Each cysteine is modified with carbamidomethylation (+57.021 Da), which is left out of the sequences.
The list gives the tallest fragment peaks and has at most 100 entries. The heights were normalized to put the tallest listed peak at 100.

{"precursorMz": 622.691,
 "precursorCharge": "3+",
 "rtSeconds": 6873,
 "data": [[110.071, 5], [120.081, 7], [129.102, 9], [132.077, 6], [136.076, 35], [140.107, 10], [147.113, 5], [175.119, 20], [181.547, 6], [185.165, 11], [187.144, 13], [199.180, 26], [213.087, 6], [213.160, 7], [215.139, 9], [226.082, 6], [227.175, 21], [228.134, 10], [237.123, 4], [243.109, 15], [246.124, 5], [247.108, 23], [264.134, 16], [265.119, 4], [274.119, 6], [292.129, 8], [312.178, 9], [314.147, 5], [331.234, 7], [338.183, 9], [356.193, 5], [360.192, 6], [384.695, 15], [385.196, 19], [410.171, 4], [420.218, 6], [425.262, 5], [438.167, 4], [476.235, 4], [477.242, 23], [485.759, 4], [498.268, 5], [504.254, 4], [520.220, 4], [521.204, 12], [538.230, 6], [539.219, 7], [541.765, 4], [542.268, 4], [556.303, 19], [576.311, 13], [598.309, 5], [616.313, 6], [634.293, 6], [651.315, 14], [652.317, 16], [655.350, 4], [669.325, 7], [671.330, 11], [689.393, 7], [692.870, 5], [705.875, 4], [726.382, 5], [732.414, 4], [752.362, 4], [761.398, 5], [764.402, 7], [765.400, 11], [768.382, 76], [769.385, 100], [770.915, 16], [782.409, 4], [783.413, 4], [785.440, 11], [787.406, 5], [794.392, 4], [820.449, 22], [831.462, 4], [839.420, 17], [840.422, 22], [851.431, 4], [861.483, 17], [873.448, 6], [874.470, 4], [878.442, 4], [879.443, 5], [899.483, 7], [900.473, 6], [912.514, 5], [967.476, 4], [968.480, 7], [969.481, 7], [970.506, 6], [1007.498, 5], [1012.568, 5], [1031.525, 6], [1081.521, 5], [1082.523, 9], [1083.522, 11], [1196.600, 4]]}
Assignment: LLVGVDEKLNPEDIK(prop)K (tentative)
Measured neutral mass: 1865.051 Da
Annotated peaks: 129.102 y1-H2O | 147.113 y1 | 199.180 a2 | 227.175 b2 | 331.234 y2 | 692.870 y11^2+ | 770.915 y13^2+ | 785.440 y6 | 820.449 y14^2+ | 899.483 y7 | 1012.568 y8

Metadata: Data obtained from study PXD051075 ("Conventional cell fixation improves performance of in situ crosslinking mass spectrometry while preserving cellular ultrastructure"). Species in the dataset: Escherichia coli and Homo sapiens. Sample conditions: strain: A549; material: cells; treatment: 4% formaldehyde fixation; dose: 1 mM labeling reagent; time: 30 min labeling; medium: Ham's F-12K with 10% FBS. Digestion: trypsin. Spectra were acquired by HCD fragmentation; the instrument was Orbitrap Eclipse.